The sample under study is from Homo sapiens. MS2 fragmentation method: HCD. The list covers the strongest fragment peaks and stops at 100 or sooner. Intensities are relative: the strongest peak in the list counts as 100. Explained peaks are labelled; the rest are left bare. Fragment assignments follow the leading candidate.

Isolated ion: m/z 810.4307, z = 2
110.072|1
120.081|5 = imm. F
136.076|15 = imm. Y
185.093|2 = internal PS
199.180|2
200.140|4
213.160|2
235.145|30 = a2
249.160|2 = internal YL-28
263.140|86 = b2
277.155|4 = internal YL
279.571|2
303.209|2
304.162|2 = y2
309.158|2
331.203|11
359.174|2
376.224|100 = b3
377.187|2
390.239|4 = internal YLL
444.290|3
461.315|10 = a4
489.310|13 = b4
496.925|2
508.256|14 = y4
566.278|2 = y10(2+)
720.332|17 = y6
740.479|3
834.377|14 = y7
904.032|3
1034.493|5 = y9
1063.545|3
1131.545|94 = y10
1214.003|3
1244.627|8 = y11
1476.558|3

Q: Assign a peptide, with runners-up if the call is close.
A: VYLLPSLNPDGFER
Assignment confidence: very high

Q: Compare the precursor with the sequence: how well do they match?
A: Using the theoretical m/z of 810.4250, one obtains an error of +7.0 ppm.

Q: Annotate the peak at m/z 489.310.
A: That's b4 at m/z 489.310, in other words the first 4 residues (VYLL), charge 1+.